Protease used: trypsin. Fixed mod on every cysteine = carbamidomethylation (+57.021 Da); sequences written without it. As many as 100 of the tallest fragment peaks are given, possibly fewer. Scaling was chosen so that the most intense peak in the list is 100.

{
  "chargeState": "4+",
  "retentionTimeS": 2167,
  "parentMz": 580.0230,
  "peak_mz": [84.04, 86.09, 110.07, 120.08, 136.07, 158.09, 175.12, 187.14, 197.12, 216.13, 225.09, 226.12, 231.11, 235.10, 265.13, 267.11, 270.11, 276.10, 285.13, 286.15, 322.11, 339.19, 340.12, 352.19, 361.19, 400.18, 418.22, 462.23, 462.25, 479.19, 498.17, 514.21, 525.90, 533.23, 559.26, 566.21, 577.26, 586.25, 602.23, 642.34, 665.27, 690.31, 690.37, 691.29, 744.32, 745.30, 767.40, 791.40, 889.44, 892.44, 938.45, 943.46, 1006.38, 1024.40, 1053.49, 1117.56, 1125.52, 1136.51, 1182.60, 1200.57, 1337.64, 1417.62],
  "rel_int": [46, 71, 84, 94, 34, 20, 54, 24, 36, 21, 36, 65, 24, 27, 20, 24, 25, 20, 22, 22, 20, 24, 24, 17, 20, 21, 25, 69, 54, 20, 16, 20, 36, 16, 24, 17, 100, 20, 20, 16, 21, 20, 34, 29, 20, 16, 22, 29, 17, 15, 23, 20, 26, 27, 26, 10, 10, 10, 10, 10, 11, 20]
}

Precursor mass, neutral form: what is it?
The value is 2316.063 Da, the product of (m/z − 1.00728) and 4.

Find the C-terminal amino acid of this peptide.
Arginine, i.e. R.

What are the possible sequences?
[+42.0106]-PQVQSSHSSHFDFTIDTADR [0.99]

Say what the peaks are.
[(84.04, "immonium Q-NH3"), (158.09, "y1-NH3"), (175.12, "y1"), (339.19, "a3"), (361.19, "y3"), (462.23, "y4"), (559.26, "b10++"), (577.26, "y5"), (690.31, "y6"), (791.40, "y7"), (938.45, "y8"), (1053.49, "y9"), (1200.57, "y10"), (1337.64, "y11")]

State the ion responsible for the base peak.
That's y5 at m/z 577.26, in other words the last 5 residues (DTADR), charge 1+.